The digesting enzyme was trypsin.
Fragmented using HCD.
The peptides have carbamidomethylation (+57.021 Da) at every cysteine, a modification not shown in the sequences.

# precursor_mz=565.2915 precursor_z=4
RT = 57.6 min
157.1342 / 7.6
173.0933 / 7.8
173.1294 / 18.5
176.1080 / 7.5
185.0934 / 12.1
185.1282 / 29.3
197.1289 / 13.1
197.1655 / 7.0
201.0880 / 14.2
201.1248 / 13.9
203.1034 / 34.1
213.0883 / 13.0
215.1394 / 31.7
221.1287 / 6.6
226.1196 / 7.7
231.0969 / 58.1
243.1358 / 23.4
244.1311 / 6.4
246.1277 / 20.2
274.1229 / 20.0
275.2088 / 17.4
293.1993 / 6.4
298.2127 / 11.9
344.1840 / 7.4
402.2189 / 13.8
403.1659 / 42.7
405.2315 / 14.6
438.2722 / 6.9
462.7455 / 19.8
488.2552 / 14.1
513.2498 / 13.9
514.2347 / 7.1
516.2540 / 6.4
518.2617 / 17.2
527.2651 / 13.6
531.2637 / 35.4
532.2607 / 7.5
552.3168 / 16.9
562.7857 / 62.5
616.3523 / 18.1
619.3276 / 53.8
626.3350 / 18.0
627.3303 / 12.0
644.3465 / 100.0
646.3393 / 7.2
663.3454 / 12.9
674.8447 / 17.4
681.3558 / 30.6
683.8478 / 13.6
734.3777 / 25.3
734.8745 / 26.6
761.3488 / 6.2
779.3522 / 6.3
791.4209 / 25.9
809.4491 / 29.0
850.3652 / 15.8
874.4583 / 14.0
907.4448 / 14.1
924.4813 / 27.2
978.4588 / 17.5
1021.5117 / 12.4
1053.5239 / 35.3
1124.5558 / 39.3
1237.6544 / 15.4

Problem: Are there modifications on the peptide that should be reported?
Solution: Modifications to report: none.

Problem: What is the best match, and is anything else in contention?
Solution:
1) KCLELFTELAEDKENYKK, probability 99%

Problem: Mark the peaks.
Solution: y2 at 275.2088; y3 at 438.2722; y4 at 552.3168; y5 at 681.3558; y6 at 809.4491; y6^2+ at 405.2315; y7 at 924.4813; y7^2+ at 462.7455; y8 at 1053.5239; y8^2+ at 527.2651; y9 at 1124.5558; y9^2+ at 562.7857; y10 at 1237.6544; y10^2+ at 619.3276; y11^2+ at 683.8478; y12^2+ at 734.3777; b3 at 402.2189; b4 at 531.2637; b5 at 644.3465; b6 at 791.4209; b8 at 1021.5117; y5-H2O at 663.3454; y7-NH3 at 907.4448; y8-H2O^2+ at 518.2617; y11-H2O^2+ at 674.8447; b4-H2O at 513.2498; b4-NH3 at 514.2347; b5-H2O at 626.3350; b7-H2O at 874.4583; a5 at 616.3523; int LA-CO at 157.1342; int AE-CO at 173.0933; int LA at 185.1282; int AE at 201.0880; int TE-CO at 203.1034; int TE-H2O at 213.0883; int LE-CO at 215.1394; int TE at 231.0969; int LE at 243.1358; int DK at 244.1311; int CL-CO at 246.1277; int CL at 274.1229; int TEL at 344.1840; int CLE at 403.1659; int CLEL at 516.2540; y12^2+ M+1 at 734.8745

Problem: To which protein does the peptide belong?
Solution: Heat shock protein HSP 90-alpha (HSP90AA1, P07900), residues 419 to 436.

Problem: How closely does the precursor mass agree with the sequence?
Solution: Calc. m/z 565.2898, error +3.0 ppm.

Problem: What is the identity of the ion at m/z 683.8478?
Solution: mz=683.8478; ion=y11^2+; description=the last 11 residues (ELAEDKENYKK), charge 2+

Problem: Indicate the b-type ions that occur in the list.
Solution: b3, b4, b5, b6 and b8.